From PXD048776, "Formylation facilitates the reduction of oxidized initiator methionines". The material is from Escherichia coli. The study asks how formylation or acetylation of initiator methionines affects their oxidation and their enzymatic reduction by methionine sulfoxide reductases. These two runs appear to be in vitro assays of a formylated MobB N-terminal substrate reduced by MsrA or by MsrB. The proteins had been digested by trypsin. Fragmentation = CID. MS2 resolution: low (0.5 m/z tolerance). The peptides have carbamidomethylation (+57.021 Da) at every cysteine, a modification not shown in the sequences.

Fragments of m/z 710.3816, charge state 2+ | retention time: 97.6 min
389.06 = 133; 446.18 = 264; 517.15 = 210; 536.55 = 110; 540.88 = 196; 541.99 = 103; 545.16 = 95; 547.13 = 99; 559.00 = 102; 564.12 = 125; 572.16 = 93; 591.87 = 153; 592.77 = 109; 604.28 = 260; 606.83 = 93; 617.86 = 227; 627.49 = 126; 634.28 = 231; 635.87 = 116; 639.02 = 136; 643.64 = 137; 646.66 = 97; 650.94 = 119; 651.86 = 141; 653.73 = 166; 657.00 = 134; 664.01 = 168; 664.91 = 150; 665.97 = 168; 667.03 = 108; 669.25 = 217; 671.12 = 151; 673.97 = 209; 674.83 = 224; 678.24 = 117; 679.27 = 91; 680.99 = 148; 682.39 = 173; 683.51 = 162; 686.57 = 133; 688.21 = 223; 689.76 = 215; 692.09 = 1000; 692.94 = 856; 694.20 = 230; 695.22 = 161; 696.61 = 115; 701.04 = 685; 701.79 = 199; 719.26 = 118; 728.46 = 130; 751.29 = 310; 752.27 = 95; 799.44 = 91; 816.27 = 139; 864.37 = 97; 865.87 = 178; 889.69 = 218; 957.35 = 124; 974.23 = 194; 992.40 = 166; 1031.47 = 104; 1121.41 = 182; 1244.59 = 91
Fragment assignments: y3 (389.06), y4 (446.18), y5 (517.15), y6 (604.28), y7 (751.29), y8 (864.37), y9 (992.40), y10 (1121.41), y11²⁺ (617.86), b6 (669.25), b7 (816.27), b10 (1031.47), b9-NH3 (957.35), precursor-H2O²⁺ (701.04), y7 M+1 (752.27)
Proposed peptide: NALEQLFSAGTLR
Confidence: very strong, 99%
Theoretical neutral mass: 1418.7518 Da | Precursor error: -2.2 ppm | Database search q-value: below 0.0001 | Protein match: Bacterial microcompartment shell protein EutK (eutK, P76540) | Position in protein: 143-155 | Taxon: Escherichia coli